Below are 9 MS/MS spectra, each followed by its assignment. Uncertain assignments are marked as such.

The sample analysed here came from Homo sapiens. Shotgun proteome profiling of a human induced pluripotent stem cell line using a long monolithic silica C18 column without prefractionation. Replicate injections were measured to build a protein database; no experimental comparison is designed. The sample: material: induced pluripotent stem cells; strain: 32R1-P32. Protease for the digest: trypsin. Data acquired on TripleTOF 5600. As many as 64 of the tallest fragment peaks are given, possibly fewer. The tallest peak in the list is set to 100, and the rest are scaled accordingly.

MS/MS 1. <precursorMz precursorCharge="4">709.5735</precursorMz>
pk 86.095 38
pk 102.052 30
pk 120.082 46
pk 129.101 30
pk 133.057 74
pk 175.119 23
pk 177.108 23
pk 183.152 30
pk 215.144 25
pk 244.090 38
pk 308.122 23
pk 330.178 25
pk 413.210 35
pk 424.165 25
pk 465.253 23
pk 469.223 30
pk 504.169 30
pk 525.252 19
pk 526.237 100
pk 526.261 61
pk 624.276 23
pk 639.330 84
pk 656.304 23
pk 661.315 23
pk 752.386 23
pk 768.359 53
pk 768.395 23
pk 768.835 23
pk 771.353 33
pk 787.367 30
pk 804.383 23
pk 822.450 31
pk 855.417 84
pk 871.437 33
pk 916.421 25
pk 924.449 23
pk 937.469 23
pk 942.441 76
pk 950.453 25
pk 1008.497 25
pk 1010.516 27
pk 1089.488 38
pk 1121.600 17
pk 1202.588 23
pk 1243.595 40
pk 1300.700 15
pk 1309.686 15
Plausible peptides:
1. DQMEYMLQNHVFPLFSSELGYMR [very high]
Mass error: -7.7 ppm | From protein: Importin-7 (IPO7, O95373)
Identified fragments: 86.095 (Imm-L/I), 120.082 (Imm-F), 175.119 (y1), 244.090 (b2), 469.223 (y3), 504.169 (b4), 526.237 (y4), 639.330 (y5), 661.315 (internal PLFSSE), 768.359 (y6), 768.835 (b12²⁺), 855.417 (y7), 942.441 (y8), 1010.516 (y17-H2O²⁺), 1089.488 (y9), 1202.588 (y10)

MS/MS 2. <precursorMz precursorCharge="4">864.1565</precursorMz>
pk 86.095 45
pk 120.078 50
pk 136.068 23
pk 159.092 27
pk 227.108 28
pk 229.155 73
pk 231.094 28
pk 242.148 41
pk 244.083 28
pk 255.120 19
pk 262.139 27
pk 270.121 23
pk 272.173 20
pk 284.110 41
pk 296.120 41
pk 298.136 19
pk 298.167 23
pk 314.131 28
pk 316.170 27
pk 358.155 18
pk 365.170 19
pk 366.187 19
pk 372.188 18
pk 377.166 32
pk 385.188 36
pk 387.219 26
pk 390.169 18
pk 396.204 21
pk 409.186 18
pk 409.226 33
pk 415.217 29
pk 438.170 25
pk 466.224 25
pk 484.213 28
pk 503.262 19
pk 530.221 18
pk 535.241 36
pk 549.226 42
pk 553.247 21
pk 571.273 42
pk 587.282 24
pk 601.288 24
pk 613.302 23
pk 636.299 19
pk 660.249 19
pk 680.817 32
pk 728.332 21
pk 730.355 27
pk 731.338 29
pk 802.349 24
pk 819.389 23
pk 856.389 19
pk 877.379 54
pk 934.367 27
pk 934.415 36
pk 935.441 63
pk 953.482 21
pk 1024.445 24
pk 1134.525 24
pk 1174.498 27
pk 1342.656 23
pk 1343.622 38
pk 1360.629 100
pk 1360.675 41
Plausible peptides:
1. TESSLNWLQDPAFVASAYIPESLGSLQGDDDK [high]
Mass error: -8.4 ppm | From protein: Semaphorin-4B (SEMA4B, Q9NPR2)
Identified fragments: 86.095 (Imm-L/I), 120.078 (Imm-F), 159.092 (Imm-W), 231.094 (b2), 262.139 (y2), 314.131 (internal PES), 377.166 (y3), 549.226 (y5), 571.273 (internal PESLGS), 660.249 (y6-NH3), 680.817 (y13²⁺), 877.379 (y8), 934.415 (y9), 1134.525 (y11), 1343.622 (y13-NH3), 1360.629 (y13)

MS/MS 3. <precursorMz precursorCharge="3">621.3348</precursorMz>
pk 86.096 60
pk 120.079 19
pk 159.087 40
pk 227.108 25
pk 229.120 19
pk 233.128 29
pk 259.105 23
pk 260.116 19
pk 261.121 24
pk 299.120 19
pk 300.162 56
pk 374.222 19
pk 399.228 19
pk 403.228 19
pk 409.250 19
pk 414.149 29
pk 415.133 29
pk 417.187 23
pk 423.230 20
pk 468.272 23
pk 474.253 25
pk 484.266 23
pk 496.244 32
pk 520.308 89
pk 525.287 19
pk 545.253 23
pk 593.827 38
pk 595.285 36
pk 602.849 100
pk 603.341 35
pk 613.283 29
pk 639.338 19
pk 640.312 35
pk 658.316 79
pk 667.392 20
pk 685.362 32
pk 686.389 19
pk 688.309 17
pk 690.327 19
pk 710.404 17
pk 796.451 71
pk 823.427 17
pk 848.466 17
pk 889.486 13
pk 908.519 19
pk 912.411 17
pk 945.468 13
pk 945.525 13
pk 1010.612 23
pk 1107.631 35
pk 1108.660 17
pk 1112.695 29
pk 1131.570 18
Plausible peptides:
1. QMGDLLPPTIYIPYLK [high]
Mass error: -12.5 ppm | From protein: Nuclear pore complex protein Nup205 (NUP205, Q92621)
Identified fragments: 86.096 (Imm-L/I), 520.308 (y4), 602.849 (y10²⁺), 640.312 (b6-H2O), 658.316 (b6), 796.451 (y6), 1107.631 (y9)

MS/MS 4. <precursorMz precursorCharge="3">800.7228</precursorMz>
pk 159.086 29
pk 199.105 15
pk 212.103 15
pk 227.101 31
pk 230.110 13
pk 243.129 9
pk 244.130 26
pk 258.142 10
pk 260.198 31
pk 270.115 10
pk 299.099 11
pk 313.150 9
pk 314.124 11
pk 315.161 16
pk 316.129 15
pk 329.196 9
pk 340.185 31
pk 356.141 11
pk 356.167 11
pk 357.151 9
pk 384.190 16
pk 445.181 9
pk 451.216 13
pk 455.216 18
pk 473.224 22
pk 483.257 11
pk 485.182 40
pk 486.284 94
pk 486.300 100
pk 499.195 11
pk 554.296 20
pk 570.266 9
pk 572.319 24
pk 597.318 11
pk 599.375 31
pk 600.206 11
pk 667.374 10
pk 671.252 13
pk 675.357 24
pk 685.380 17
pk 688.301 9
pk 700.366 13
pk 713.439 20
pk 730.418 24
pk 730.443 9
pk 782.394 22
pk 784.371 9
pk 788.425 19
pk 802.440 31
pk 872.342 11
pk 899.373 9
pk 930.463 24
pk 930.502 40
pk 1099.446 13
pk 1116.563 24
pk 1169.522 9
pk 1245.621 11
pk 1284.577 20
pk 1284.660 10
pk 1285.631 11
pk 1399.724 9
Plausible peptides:
1. TAAASAVLDPEEEWEAMLPELK [high]
Mass error: -4.2 ppm | From protein: Condensin complex subunit 1 (NCAPD2, Q15021)
Identified fragments: 244.130 (b3), 260.198 (y2), 315.161 (b4), 340.185 (internal LPE), 384.190 (b5-H2O), 455.216 (internal LDPE), 486.300 (y4), 554.296 (b7-H2O), 599.375 (y5), 667.374 (b8-H2O), 685.380 (b8), 730.418 (y6), 782.394 (b9-H2O), 930.502 (y8), 1116.563 (y9), 1245.621 (y10), 1284.577 (b13)

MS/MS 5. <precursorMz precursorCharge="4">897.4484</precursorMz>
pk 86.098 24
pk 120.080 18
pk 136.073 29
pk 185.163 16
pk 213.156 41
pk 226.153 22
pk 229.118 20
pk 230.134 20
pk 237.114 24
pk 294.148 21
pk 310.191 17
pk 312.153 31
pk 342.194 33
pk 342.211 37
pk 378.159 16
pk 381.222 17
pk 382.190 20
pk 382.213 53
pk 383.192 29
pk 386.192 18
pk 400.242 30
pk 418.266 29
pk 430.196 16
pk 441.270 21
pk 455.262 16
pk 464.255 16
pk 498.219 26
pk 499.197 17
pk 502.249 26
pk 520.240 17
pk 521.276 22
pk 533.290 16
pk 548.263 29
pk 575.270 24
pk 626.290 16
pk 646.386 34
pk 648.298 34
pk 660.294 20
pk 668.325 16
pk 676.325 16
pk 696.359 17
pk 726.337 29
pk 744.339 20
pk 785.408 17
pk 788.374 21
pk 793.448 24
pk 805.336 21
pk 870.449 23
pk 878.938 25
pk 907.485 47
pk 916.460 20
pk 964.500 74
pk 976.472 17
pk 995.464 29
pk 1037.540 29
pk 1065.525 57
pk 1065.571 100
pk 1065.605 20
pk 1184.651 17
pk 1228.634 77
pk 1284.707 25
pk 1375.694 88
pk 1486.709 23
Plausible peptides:
1. VVYDLDNPNYTIPEEGDILKFNSKFESGNLR [very low]
2. IVSQAPSTPSPNMFTINNETGDIITVAAGLDREK [very low]
Different peptides fit this precursor.
Identified fragments for the leading candidate: 86.098 (Imm-L/I), 120.080 (Imm-F), 136.073 (Imm-Y), 230.134 (y4²⁺), 1037.540 (y9), 1375.694 (y24-H2O²⁺), 1486.709 (b13-H2O)

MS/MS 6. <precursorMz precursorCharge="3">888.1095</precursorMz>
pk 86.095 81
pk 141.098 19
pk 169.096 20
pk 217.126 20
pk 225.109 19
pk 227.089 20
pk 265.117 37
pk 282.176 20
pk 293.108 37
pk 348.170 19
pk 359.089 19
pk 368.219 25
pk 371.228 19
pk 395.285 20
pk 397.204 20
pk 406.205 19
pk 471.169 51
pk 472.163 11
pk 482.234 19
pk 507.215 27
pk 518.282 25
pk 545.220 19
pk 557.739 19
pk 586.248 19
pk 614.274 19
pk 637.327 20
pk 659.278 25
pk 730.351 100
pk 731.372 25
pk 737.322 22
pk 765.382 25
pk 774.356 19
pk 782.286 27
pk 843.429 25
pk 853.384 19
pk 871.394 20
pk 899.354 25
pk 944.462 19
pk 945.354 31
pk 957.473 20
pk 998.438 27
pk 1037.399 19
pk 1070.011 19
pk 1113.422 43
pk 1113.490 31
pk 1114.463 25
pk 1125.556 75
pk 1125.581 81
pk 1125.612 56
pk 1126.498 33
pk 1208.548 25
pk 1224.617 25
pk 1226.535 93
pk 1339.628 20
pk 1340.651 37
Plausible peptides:
1. YELC[Carbamidomethyl]DTYPALLVVPANIPDEELK [high]
Mass error: -6.8 ppm | From protein: Phosphatidylinositol-3,5-bisphosphate 3-phosphatase MTMR2 (MTMR2, Q13614)
Identified fragments: 86.095 (Imm-L/I), 265.117 (a2), 282.176 (internal PAL), 293.108 (b2), 371.228 (y3-H2O), 406.205 (b3), 471.169 (internal PDEE), 518.282 (y4), 730.351 (y6), 782.286 (b6), 843.429 (y7), 945.354 (b7), 957.473 (y8), 1125.581 (y10), 1208.548 (b10-H2O), 1224.617 (y11), 1226.535 (b10), 1339.628 (b11)

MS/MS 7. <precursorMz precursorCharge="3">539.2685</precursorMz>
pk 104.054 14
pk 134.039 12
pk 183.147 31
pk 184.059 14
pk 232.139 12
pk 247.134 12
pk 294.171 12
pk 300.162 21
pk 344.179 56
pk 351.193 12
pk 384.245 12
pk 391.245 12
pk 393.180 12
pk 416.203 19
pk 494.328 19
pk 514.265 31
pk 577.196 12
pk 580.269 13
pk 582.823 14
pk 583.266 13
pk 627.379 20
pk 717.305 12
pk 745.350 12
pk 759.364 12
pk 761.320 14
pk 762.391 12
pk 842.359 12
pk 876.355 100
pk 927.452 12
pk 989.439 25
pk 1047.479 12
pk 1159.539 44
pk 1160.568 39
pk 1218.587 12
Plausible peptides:
1. LWDVSC[Carbamidomethyl]DLLGLPID [high]
Mass error: -7.8 ppm | From protein: Retinol dehydrogenase 11 (RDH11, Q8TC12)
Identified fragments: 344.179 (y3), 514.265 (b4), 627.379 (y6), 761.320 (b6), 876.355 (b7), 989.439 (b8), 1159.539 (b10)

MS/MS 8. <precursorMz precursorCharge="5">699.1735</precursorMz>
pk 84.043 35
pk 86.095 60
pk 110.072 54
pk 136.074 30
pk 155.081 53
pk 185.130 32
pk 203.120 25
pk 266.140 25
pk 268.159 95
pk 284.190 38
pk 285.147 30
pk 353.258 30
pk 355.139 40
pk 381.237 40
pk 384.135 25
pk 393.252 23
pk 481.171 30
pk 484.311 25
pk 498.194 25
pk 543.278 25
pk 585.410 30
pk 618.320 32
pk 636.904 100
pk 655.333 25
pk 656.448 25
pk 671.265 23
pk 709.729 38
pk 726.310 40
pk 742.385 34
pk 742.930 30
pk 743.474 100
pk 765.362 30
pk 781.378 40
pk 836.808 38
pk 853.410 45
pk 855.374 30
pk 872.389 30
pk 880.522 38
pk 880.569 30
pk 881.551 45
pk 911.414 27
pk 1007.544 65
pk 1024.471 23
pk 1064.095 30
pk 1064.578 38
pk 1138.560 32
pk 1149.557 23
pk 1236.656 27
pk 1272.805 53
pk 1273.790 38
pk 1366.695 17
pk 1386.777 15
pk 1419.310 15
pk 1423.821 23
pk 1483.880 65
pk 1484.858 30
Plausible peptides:
1. AIVQDQGC[Carbamidomethyl]LPGLILFMDHPNPPVVHSALLALR [high]
Mass error: -7.7 ppm | From protein: Armadillo repeat-containing protein 1 (ARMC1, Q9NVT9)
Identified fragments: 86.095 (Imm-L/I), 110.072 (Imm-H), 185.130 (b2), 384.135 (internal MDH), 393.252 (internal PPVV), 585.410 (y5), 636.904 (y12²⁺), 655.333 (b6), 656.448 (y6), 709.729 (y19³⁺), 743.474 (y7), 855.374 (b8-NH3), 872.389 (b8), 880.522 (y8), 1007.544 (y18²⁺), 1064.095 (y19²⁺), 1366.695 (b25-NH3²⁺), 1483.880 (y14)

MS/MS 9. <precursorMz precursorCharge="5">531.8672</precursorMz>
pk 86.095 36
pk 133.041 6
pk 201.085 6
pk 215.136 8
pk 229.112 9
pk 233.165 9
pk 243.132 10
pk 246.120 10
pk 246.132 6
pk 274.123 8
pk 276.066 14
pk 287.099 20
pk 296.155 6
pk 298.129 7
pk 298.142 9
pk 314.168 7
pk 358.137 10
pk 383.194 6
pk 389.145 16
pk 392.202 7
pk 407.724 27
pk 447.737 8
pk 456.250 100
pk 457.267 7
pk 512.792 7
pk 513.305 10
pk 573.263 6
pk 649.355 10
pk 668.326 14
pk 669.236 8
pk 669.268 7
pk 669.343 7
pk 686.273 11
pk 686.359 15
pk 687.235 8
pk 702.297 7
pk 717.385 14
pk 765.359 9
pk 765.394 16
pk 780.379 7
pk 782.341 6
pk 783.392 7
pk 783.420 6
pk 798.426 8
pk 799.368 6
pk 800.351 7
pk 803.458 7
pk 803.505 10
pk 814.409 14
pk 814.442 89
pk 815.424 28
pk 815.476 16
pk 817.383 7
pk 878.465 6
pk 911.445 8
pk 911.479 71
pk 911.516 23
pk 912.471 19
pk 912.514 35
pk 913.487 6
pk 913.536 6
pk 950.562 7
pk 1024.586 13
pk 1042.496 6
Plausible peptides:
1. DGNASGTTLLEALDC[Carbamidomethyl]ILPPTRPTDK [high]
Mass error: -8.5 ppm
Identified fragments: 86.095 (Imm-L/I), 201.085 (internal EA), 243.132 (internal LE), 274.123 (internal C[Carbamidomethyl]I), 276.066 (internal DC[Carbamidomethyl]), 287.099 (b3), 358.137 (b4), 407.724 (y7²⁺), 447.737 (y8-NH3²⁺), 456.250 (y8²⁺), 457.267 (internal TLLE), 512.792 (y9²⁺), 649.355 (y11²⁺), 686.273 (b8-H2O), 717.385 (y6), 799.368 (b9-H2O), 800.351 (b9-NH3), 814.442 (y7), 817.383 (b9), 911.479 (y8), 1024.586 (y9)